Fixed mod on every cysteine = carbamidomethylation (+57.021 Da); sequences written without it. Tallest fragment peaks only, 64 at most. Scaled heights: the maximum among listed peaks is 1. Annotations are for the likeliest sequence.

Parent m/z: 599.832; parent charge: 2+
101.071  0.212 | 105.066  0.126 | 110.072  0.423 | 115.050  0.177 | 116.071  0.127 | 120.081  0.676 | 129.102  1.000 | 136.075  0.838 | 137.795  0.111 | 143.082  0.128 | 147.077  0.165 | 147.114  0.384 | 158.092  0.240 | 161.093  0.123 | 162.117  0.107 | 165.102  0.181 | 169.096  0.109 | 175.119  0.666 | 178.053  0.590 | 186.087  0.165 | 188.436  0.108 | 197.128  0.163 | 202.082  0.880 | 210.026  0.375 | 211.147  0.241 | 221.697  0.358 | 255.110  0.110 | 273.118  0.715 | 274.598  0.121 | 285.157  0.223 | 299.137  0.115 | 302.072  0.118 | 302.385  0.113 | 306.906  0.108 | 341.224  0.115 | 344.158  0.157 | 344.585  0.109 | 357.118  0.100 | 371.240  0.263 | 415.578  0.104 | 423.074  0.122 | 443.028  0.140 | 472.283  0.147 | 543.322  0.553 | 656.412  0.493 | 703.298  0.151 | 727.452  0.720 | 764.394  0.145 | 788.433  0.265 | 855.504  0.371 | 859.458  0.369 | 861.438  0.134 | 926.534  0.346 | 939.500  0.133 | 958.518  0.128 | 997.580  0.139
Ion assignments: {"175.12": "y(1)+ +R", "371.24": "y(3)+ +PV", "472.28": "y(4)+ +T", "543.32": "y(5)+ +A", "656.41": "y(6)+ +L", "727.45": "y(7)+ +A", "855.50": "y(8)+ +Q", "926.53": "y(9)+ +A", "997.58": "y(10)+ +A", "202.08": "b(2)+ +SN", "273.12": "b(3)+ +A", "344.16": "b(4)+ +A", "158.09": "y(1)-NH3+", "255.11": "b(3)-H2O+", "101.07": "imm(Q)"}
Proposed peptide: SNAAQALATPVR (confidence 99%)
Mods: none; Molecular formula: C50H87N17O17; Share of listed intensity explained: 39%; Bond coverage: 9 of 11; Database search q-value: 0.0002; Measured neutral mass: 1197.649 Da; Residues the ladder does not order: S1-N2, P10-V11

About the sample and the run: Digestion enzyme: trypsin. Which instrument? Orbitrap Fusion. Fragment m/z values are singly charged equivalents where a charge could be assigned, and as recorded otherwise.